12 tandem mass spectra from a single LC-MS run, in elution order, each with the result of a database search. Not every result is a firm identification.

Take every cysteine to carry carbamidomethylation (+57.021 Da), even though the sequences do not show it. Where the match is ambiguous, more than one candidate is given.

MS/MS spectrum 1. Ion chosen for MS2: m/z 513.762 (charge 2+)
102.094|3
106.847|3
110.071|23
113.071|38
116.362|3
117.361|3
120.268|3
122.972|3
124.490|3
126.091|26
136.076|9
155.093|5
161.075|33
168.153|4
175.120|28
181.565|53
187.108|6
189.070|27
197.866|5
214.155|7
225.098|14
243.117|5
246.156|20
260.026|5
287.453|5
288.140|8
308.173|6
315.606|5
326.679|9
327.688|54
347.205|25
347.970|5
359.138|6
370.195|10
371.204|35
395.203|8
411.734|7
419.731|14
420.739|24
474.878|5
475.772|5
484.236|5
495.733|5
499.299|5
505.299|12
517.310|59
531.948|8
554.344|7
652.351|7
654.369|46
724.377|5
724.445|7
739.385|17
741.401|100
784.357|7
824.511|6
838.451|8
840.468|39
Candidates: no peptide assigned

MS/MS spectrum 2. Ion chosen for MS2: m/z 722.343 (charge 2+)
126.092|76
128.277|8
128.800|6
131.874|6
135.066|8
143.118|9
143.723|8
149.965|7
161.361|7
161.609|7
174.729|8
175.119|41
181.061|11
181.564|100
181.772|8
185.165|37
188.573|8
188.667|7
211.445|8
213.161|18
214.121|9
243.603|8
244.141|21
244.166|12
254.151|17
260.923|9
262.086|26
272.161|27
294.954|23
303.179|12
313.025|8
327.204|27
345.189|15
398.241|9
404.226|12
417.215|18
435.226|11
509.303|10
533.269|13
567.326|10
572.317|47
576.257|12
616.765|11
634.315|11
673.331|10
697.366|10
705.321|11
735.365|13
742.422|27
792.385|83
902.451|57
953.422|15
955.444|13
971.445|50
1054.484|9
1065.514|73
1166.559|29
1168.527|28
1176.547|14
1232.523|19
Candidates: no peptide assigned

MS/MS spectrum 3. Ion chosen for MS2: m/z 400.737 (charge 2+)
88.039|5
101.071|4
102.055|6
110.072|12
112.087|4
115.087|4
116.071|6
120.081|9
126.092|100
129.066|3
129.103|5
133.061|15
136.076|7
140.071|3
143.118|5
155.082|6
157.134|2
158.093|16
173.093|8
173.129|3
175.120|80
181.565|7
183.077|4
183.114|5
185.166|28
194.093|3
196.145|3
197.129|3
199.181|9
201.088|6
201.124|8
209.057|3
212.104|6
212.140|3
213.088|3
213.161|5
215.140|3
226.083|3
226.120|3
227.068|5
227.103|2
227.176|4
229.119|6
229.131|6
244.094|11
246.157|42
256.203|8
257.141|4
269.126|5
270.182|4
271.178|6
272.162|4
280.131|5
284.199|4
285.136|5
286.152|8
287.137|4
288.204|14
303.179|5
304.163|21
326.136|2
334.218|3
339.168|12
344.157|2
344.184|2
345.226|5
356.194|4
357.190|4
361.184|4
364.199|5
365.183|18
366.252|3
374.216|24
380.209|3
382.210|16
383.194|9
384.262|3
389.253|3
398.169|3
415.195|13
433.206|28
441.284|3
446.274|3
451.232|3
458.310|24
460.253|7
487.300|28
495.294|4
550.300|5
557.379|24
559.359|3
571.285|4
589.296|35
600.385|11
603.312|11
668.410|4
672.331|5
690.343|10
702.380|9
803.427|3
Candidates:
1) EAILAQR (prob. 0.85)
Ion assignments: 101.071 (imm(Q)), 102.055 (a1), 112.087 (imm(R-17)), 158.093 (y1-17), 173.093 (a2), 175.120 (y1), 183.077 (b2-18), 201.088 (b2), 286.152 (y2-17), 303.179 (y2), 357.190 (y3-17), 374.216 (y3), 487.300 (y4), 600.385 (y5)

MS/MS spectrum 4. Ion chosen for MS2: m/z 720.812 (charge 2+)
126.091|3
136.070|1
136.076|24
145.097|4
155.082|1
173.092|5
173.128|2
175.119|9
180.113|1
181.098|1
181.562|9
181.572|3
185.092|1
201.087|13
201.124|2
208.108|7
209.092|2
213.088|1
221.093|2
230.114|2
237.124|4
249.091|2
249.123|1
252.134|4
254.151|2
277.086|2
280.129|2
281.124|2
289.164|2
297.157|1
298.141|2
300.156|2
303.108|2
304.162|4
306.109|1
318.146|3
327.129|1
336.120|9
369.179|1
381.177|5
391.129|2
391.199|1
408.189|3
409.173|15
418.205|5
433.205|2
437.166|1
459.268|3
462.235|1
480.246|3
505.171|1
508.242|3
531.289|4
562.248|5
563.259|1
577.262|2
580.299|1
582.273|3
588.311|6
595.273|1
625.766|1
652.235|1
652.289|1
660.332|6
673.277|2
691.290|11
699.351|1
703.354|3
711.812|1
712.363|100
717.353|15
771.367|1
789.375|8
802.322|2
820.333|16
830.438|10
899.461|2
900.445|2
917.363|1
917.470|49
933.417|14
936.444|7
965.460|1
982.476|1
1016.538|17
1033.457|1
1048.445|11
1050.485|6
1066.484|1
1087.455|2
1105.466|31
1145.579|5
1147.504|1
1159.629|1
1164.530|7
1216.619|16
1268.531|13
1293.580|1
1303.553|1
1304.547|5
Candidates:
1) M(ox)ENNFEEINER (prob. 0.90)
Ion assignments: 175.119 (y1), 213.088 (b2-64), 249.091 (a2), 277.086 (b2), 304.162 (y2), 327.129 (b3-64), 391.129 (b3), 418.205 (y3), 505.171 (b4), 531.289 (y4), 652.235 (b5), 660.332 (y5), 771.367 (y6-18), 789.375 (y6), 936.444 (y7), 1033.457 (y8-17), 1050.485 (y8), 1147.504 (y9-17), 1164.530 (y9), 1293.580 (y10)
Probable second peptide in the scan: ATYGDLEEEEER [z=2] - 173.092 (b2), 433.205 (y3), 562.248 (y4), 691.290 (y5), 820.333 (y6), 933.417 (y7), 1048.445 (y8), 1105.466 (y9), 1268.531 (y10)

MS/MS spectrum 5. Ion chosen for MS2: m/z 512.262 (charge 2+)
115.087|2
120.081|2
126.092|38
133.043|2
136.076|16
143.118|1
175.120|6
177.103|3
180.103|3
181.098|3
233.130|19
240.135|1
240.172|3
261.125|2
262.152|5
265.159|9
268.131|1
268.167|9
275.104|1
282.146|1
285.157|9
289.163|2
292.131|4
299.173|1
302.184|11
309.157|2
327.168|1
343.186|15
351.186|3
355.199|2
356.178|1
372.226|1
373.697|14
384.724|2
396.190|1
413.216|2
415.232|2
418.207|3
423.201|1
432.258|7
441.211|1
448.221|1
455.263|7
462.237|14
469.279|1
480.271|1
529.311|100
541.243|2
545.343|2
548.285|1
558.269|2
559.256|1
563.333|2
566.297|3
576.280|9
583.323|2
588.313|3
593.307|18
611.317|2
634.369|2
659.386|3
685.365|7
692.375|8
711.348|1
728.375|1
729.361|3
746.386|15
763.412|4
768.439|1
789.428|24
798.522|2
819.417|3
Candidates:
1) GFCNLK(ac)SR (prob. 0.85)
Ion assignments: 120.081 (imm(F)), 126.092 (imm(K(ac)-17)), 133.043 (imm(C(cam))), 143.118 (imm(K(ac))), 175.120 (y1), 177.103 (a2), 262.152 (y2), 415.232 (y3-17), 432.258 (y3), 545.343 (y4), 659.386 (y5), 819.417 (y6)

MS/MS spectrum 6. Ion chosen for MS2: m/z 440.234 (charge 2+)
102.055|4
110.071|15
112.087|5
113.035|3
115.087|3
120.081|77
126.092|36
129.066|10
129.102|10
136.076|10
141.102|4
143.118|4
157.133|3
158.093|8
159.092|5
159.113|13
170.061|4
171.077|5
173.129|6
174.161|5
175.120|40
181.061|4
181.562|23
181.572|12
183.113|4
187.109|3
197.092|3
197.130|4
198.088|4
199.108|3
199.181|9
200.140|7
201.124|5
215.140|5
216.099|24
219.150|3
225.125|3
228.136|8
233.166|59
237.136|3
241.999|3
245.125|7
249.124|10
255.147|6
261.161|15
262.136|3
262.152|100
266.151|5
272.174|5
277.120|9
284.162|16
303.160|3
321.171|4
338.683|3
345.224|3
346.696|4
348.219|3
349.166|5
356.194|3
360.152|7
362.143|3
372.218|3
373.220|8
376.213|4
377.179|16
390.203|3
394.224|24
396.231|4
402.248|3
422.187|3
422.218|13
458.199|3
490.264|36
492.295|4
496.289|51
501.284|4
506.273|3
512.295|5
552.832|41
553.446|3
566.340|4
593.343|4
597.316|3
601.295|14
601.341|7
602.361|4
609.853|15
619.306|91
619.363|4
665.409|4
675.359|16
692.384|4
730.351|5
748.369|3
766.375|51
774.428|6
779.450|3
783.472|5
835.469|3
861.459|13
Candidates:
1) LFEIDSR (prob. 0.95)
Ion assignments: 102.055 (imm(E)), 112.087 (imm(R-17)), 120.081 (imm(F)), 158.093 (y1-17), 175.120 (y1), 233.166 (a2), 245.125 (y2-17), 249.124 (int FE-28), 261.161 (b2), 262.152 (y2), 277.120 (int FE), 360.152 (y3-17), 377.179 (y3), 390.203 (b3), 490.264 (y4), 601.295 (y5-18), 619.306 (y5), 748.369 (y6-18), 766.375 (y6)

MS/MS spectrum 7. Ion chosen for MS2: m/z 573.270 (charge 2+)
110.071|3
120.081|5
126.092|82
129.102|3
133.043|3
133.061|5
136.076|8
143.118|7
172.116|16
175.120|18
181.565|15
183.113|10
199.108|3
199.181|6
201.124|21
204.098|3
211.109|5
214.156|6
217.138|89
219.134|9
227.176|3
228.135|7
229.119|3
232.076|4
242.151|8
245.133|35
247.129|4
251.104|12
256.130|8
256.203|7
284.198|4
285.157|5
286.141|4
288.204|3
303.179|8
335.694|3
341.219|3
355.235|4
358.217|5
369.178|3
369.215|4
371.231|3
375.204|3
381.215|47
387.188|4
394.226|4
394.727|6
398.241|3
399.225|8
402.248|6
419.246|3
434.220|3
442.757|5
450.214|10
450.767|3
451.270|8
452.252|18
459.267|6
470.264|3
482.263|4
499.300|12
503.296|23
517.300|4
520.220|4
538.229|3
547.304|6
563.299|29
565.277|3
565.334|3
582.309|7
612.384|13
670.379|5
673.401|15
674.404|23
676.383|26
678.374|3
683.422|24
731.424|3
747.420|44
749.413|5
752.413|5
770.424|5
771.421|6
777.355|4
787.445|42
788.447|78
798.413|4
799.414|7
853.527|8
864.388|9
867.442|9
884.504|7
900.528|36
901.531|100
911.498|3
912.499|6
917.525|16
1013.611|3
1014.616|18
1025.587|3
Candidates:
1) DYDK(ac)YLMR (prob. 0.60)
Ion assignments: 126.092 (imm(K(ac)-17)), 136.076 (imm(Y)), 143.118 (imm(K(ac))), 175.120 (y1), 251.104 (a2), 419.246 (y3), 434.220 (y6(2+)), 565.277 (y4-17), 582.309 (y4), 752.413 (y5), 867.442 (y6)

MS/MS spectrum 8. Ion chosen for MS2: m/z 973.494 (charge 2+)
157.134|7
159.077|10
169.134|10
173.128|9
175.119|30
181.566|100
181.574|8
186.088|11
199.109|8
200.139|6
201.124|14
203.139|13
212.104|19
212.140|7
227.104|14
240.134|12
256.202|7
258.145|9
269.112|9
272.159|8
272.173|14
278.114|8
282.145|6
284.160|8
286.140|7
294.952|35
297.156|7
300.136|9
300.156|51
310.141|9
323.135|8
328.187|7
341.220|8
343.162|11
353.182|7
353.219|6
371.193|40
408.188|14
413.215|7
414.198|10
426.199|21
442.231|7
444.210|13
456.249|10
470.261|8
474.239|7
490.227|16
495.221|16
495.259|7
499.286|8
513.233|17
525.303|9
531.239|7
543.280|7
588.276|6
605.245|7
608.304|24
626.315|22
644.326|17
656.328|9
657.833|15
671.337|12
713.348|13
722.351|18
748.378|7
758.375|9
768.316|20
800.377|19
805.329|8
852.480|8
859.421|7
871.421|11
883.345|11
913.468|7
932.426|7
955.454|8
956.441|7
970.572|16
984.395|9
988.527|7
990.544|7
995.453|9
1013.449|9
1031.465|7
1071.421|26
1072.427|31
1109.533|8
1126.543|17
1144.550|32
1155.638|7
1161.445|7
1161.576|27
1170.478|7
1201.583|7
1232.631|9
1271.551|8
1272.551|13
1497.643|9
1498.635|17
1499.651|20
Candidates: no confident match

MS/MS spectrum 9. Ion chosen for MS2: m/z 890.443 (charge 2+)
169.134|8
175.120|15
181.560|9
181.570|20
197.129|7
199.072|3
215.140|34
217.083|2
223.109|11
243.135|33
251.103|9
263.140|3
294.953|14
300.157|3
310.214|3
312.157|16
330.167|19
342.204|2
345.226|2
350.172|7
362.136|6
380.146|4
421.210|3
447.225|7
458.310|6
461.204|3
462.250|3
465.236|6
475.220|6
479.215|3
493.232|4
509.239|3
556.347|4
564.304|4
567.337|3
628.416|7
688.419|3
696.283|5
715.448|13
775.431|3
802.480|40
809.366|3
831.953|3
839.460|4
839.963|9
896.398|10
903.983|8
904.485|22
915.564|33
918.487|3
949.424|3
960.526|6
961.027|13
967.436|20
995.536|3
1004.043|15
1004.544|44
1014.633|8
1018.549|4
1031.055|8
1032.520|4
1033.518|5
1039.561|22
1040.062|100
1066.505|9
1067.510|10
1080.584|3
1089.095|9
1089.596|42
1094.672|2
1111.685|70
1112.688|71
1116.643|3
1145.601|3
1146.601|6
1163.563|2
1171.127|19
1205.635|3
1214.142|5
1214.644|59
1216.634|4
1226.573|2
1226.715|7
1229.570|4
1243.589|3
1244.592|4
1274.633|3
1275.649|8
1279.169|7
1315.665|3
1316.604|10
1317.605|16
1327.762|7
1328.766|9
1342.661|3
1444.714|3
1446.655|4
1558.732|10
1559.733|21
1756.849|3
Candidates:
1) FGMK(ac)ELDNDILGVMR (prob. 0.30)
Ion assignments: 175.120 (y1), 462.250 (y4), 564.304 (y10-18(2+)), 688.419 (y6), 1032.520 (y9), 1033.518 (y9 13C), 1145.601 (y10), 1274.633 (y11)

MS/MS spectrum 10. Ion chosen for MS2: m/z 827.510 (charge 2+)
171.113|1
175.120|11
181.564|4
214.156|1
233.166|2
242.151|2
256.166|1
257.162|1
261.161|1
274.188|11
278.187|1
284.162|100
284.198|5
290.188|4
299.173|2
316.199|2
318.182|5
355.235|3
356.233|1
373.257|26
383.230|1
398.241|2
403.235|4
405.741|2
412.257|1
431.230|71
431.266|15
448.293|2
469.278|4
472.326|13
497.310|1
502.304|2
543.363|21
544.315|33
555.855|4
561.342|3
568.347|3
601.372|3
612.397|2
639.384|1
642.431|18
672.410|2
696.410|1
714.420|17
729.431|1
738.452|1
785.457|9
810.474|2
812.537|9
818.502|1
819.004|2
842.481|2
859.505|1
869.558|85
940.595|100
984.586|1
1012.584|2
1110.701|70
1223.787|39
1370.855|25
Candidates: unknown

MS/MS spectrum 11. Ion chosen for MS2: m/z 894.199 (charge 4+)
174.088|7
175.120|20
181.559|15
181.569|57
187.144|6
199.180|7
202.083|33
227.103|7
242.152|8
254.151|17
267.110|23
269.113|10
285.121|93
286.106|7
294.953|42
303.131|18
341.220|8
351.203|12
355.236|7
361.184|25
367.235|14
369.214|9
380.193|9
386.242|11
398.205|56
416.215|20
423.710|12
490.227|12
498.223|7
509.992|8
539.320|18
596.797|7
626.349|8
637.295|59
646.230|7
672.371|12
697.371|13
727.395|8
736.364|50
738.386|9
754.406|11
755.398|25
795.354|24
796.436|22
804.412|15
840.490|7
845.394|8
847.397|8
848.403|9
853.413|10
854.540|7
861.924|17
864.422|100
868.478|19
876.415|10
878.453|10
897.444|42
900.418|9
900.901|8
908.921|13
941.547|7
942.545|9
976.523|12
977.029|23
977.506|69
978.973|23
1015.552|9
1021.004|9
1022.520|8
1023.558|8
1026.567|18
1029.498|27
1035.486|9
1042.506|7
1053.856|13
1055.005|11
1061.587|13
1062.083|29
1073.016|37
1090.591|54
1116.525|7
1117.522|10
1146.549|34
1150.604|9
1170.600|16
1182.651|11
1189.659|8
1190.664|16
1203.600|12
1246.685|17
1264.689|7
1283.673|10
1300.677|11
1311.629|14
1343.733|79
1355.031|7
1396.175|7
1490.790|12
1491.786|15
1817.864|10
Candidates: no confident match

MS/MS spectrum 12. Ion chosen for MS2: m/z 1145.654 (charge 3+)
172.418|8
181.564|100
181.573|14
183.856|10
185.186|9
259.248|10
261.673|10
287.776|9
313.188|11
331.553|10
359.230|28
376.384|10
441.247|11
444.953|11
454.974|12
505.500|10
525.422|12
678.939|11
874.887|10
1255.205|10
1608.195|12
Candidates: unknown

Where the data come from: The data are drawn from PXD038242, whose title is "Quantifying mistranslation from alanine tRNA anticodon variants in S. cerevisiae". Species of origin: Saccharomyces cerevisiae. The study measures how much alanine is wrongly incorporated into yeast proteins when cells express one of 57 alanine tRNAs with altered anticodons. Each strain carries a single-copy plasmid with one tRNA variant under doxycycline induction, and the proteome is analysed by LC-MS/MS to detect substitutions of the codon-specified amino acid by alanine. Recorded for this sample: material: cells; medium: medium lacking leucine and uracil. Proteolysis was carried out with trypsin. Mass spectrometer: Orbitrap Eclipse. Fragmentation method: HCD.